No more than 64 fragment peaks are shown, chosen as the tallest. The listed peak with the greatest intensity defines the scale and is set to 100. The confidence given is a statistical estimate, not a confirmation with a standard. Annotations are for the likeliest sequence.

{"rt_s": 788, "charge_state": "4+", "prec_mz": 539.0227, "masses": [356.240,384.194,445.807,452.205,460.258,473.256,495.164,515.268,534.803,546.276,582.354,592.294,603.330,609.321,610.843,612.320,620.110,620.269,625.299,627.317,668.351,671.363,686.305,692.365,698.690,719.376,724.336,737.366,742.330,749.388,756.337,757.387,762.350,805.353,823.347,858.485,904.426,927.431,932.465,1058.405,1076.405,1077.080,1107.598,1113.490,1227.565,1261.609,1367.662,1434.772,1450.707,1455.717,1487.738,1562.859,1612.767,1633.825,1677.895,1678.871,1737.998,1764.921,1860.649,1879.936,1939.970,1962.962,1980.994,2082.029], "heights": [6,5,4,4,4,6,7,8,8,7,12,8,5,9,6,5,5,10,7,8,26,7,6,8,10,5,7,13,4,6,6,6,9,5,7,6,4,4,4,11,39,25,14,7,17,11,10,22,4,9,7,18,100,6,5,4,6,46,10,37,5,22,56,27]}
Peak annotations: 610.84 (y11^2), 627.32 (y17^3), 668.35 (y12^2), 737.37 (b14^2), 757.39 (b15-17^2), 1107.60 (y10), 1434.77 (y13), 1455.72 (b14-18), 1562.86 (y14), 1677.90 (y15), 1678.87 (y15 iso1), 1764.92 (y16), 1879.94 (y17), 1962.96 (y18-18), 1980.99 (y18), 2082.03 (y19)
Candidates:
1) ATTDSDKVDLSIARGHRPVD - 99%
Elemental formula: C89H149N29O33
Calculated monoisotopic mass: 2152.0873 Da
Error: -11.9 ppm
Bonds covered: 11 of 19
From protein: Fibrinogen beta chain (Fgb, P14480)
Residues: 19-38
Neutral mass: 2152.062 Da
Order not shown by the fragments: S11-R14, G15-D20

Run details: Derived from Rattus norvegicus. Released neuropeptides captured on C18 microbeads placed on striatal slices, eluted and analysed by nanoLC-nanoESI-TIMS-MS/MS on a Bruker timsTOF Pro 2. The sample: material: striatal slice releasate; extract: C18 microbead capture. Undigested sample; no protease applied. For these measurements the instrument was timsTOF Pro 2.